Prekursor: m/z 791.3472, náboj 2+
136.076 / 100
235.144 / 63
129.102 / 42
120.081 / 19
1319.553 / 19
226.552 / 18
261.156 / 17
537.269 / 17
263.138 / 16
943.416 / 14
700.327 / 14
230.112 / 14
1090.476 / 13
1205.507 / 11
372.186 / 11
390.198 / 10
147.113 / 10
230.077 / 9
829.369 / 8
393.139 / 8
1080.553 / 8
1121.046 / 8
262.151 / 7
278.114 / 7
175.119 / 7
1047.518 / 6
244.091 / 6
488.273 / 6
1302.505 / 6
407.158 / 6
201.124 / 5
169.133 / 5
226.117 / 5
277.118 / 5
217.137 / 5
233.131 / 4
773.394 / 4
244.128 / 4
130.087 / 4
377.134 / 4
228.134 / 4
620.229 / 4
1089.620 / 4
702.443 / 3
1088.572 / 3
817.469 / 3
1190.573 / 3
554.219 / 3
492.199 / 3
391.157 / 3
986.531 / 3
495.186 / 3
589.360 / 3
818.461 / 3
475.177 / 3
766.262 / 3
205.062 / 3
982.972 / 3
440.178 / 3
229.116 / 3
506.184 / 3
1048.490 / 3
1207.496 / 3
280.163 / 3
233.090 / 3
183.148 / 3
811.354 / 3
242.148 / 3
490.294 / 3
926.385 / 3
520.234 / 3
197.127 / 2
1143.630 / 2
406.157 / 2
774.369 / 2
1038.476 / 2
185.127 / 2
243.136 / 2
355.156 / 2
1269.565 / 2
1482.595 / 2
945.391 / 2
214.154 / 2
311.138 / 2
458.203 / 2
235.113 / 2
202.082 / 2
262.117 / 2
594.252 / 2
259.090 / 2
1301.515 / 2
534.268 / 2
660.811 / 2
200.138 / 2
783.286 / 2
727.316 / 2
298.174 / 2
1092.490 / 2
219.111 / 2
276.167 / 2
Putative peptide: VYNDFNEYFENK (confidence 99%)
Modifications: none
Formula: C73H96N16O24
Monoisotopic mass: 1580.6783 Da
Precursor mass error: +1.0 ppm
Intensity explained: 66%
Bonds covered: 11 of 11
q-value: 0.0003
Protein's organism: Fervidobacterium pennivorans
Measured neutral mass: 1580.680 Da
Residues the ladder does not order: none
Fragment assignments:
mz,ion
147.113,y(1)
261.156,y(2)
390.198,y(3)
537.269,y(4)
700.327,y(5)
829.369,y(6)
943.416,y(7)
1090.476,y(8)
1205.507,y(9)
1319.553,y(10)
1482.595,y(11)
263.138,b(2)
129.102,y(1)-H2O
130.087,y(1)-NH3
244.128,y(2)-NH3
372.186,y(3)-H2O
520.234,y(4)-NH3
811.354,y(6)-H2O
926.385,y(7)-NH3
594.252,y(9)-H2O++
475.177,b(4)-NH3
235.144,a(2)
202.082,internal-ND-CO
230.077,internal-ND
244.091,internal-NE
262.117,internal-FN
277.118,internal-FE
278.114,internal-YN
311.138,internal-YF
391.157,internal-FNE
393.139,internal-YND
407.158,internal-NEY
440.178,internal-EYF
506.184,internal-DFNE
554.219,internal-FNEY
120.081,imm(F)
136.076,imm(Y)

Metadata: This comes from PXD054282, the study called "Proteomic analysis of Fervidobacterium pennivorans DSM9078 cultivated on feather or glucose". Source organism: Fervidobacterium pennivorans DSM 9078. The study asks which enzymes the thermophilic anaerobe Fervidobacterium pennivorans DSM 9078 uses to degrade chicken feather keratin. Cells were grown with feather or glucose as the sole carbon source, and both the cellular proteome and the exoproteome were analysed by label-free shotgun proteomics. Recorded for this sample: strain: DSM 9078; genome: CP003260. Proteins were proteolysed with trypsin. MS used: Orbitrap Exploris 480.